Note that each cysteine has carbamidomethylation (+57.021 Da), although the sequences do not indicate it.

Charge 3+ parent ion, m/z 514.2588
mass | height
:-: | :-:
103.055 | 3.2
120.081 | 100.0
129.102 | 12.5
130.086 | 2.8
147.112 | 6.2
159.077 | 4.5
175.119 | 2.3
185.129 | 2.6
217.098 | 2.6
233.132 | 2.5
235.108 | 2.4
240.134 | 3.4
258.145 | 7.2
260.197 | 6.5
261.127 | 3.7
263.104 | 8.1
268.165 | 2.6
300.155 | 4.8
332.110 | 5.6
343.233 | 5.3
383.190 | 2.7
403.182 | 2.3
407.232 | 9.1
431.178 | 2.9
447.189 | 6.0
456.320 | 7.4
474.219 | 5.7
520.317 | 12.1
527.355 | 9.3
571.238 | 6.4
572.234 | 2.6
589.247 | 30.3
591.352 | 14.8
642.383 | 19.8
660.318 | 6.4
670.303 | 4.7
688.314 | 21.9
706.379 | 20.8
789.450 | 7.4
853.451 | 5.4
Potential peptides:
#1 KETDDVFDALM[Oxidation]LK: 0.99
Chemical formula: C67H109N15O24S
Precursor error: +3.6 ppm
Explained intensity: 94%
Bonds covered: 10 of 12
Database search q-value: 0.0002
Protein's organism: Homo sapiens
Precursor neutral mass: 1539.755 Da
Annotation: imm F at 120.081, y1-H2O at 129.102, y1-NH3 at 130.086, y1 at 147.112, internal-AL at 185.129, internal-LM[Oxidation]-CO at 233.132, internal-FD-CO at 235.108, b2-H2O at 240.134, b2 at 258.145, y2 at 260.197, internal-LM[Oxidation] at 261.127, internal-FD at 263.104, internal-DAL at 300.155, internal-TDD at 332.110, y3-CH4SO at 343.233, y3 at 407.232, internal-TDDV at 431.178, internal-DALM[Oxidation] at 447.189, y4-CH4SO at 456.320, b4 at 474.219, y4 at 520.317, y5-CH4SO at 527.355, b5-H2O at 571.238, b5 at 589.247, y5 at 591.352, y6-CH4SO at 642.383, a6 at 660.318, b6-H2O at 670.303, b6 at 688.314, y6 at 706.379, y7-CH4SO at 789.450, y7 at 853.451

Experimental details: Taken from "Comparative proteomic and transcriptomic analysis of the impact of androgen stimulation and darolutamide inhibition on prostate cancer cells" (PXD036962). Derived from Homo sapiens. Androgen-sensitive VCaP prostate cancer cells were stimulated with the synthetic androgen R1881 and treated with the AR antagonist darolutamide, and profiled by label-free proteomics at two time points. The study compares protein responses with transcript responses to androgen stimulation and AR inhibition. Sample details: strain: VCaP; material: prostate cancer cell line. For digestion, trypsin was used. Peptides were fragmented with HCD and the spectra were recorded on Q Exactive Plus.